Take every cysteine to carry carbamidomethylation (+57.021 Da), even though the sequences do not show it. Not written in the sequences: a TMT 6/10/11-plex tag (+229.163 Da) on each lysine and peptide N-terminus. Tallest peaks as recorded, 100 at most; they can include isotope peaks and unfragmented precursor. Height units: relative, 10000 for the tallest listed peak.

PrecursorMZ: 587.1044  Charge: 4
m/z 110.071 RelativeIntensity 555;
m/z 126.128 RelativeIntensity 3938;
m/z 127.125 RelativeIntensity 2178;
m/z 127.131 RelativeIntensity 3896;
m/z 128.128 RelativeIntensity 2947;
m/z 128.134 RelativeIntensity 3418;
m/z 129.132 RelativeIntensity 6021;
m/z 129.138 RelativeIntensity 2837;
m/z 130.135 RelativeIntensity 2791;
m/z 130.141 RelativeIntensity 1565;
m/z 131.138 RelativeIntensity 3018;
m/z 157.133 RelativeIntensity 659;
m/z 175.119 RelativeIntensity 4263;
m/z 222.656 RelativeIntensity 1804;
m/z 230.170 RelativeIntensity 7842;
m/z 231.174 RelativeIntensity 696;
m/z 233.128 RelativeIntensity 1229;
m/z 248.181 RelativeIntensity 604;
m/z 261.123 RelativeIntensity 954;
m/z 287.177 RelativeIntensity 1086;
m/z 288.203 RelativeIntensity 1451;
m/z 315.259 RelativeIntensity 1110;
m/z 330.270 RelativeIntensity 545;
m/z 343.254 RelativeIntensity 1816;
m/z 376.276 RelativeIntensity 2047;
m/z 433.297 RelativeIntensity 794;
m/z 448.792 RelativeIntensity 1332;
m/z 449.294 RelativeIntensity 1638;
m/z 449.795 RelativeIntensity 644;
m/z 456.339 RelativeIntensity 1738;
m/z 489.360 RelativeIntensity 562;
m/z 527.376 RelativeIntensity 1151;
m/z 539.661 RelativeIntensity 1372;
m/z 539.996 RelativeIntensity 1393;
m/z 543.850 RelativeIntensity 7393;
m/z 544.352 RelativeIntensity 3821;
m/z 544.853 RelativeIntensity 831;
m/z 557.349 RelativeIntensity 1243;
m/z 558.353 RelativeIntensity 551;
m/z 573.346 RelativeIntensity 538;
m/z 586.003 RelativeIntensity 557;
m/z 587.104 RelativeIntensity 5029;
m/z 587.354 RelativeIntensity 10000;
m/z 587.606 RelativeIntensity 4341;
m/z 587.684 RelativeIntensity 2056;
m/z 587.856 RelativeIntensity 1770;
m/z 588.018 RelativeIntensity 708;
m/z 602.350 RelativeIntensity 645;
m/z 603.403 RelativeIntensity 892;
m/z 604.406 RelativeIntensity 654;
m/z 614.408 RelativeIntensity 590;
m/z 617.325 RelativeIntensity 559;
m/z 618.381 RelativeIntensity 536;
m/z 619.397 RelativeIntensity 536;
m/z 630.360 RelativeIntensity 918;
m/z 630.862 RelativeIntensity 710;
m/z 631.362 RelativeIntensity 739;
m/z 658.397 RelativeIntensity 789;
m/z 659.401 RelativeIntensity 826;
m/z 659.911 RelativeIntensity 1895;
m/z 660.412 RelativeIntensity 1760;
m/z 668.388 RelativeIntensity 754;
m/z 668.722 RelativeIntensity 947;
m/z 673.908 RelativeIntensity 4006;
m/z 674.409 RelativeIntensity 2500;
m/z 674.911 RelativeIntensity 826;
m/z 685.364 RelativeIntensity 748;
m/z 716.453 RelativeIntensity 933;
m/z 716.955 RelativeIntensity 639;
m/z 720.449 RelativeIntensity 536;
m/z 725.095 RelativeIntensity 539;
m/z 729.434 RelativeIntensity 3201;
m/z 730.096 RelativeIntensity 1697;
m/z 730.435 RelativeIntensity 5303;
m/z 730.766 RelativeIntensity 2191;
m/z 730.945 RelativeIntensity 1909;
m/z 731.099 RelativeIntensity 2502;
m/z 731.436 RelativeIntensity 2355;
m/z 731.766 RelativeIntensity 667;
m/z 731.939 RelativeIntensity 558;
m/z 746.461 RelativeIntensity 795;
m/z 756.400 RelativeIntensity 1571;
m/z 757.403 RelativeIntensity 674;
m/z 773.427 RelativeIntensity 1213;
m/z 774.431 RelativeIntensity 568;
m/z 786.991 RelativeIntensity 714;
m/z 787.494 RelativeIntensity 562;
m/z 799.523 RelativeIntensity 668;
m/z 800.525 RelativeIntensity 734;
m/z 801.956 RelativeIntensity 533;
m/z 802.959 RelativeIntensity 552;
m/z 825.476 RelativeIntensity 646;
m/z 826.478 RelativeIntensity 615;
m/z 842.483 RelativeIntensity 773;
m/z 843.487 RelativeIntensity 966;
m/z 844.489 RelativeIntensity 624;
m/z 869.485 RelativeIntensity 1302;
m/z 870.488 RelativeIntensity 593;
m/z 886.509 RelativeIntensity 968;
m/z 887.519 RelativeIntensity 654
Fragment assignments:
y_1	175.119
y_3++	222.656
y_4	573.346
y_4++	287.177
y_6	773.427
y_7	886.509
y_10++	630.360
y_11+++	539.661
y_15+++	668.388
b_1	343.254
b_2	456.339
b_3	527.376
b_4	614.408
b_5	729.434
b_6++	543.850
b_8++	673.908
b_10++	786.991
y_5-NH3	685.364
y_6-NH3	756.400
y_7-NH3	869.485
a_1	315.259
parent++++	587.104
internal PY-CO	233.128
internal PY	261.123
internal KPY	618.381
internal ASDK	631.362
tag ion	230.170
reporter	126.128
reporter	127.125
reporter	127.131
reporter	128.128
reporter	128.134
reporter	129.132
reporter	129.138
reporter	130.135
reporter	130.141
reporter	131.138
tag ion isotope	231.174
y_11+++ isotope	539.996
b_6++ isotope	544.352
b_6++ 2nd isotope	544.853
parent++++ isotope	587.354
parent++++ 2nd isotope	587.606
parent++++ 3rd isotope	587.856
y_10++ isotope	630.862
y_15+++ isotope	668.722
b_8++ isotope	674.409
b_8++ 2nd isotope	674.911
y_6-NH3 isotope	757.403
y_6 isotope	774.431
b_10++ isotope	787.494
y_7-NH3 isotope	870.488
y_7 isotope	887.519
Best candidate: ILASDKPYILAEELRR
Confidence in the match: confident, 99%
Molecular formula: C101[13C]8H183N25[15N]2O29; Share of listed intensity explained: 70%; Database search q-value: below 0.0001; Precursor neutral mass: 2344.388 Da

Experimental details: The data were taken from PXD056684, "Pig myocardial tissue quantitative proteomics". The origin of the sample is Sus scrofa domesticus. Proteins were proteolysed with trypsin. Run on Orbitrap Fusion, fragmented with HCD.